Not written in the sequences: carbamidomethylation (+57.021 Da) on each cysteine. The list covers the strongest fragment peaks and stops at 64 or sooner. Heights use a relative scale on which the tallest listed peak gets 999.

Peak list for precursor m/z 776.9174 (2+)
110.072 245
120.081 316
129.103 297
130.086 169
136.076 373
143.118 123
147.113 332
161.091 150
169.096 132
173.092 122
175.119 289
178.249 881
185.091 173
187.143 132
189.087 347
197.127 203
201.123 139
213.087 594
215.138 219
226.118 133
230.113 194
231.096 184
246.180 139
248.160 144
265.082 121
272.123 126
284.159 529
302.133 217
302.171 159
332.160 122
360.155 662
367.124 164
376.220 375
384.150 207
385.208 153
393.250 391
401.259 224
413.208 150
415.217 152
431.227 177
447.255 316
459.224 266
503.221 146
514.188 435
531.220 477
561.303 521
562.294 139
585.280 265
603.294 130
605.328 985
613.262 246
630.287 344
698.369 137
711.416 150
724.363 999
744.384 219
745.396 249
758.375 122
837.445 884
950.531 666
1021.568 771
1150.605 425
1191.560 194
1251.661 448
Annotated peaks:
147.113 y1 +K
248.160 y2 +T
376.220 y4 +GA
447.255 y5 +A
561.303 y6 +N
724.363 y7 +Y
837.445 y8 +L
950.531 y9 +L
1021.568 y10 +A
1150.605 y11 +E
1251.661 y12 +T
189.087 b2 +TS
302.171 b3 +L
603.294 b6 +TEA
129.103 y1-18
130.086 y1-17
284.159 b3-18
385.208 b4-18
585.280 b6-18
698.369 b7-18
161.091 a2
173.092 internal AT
187.143 internal LT-28
197.127 internal LT-18
201.123 internal SL
213.087 internal TE-18
215.138 internal LT
230.113 internal GAT
231.096 internal TE
302.133 internal TEA
415.217 internal LTEA
136.076 immonium Y
Hits:
1. TSLTEALLYNAGATK (99%)
Formula: C68H113N17O24
Theoretical neutral mass: 1551.8144 Da
Precursor error: +3.7 ppm
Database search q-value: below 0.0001
Residues whose order the peaks leave open: T1-S2, G12-A13

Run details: The origin of the sample is Moorella thermoacetica ATCC 39073. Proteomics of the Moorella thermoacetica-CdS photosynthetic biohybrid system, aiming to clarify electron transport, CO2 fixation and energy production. Experimental condition: strain: ATCC 39073. The enzyme used for digestion was trypsin. Fragmentation: HCD; instrument: Orbitrap Fusion Lumos.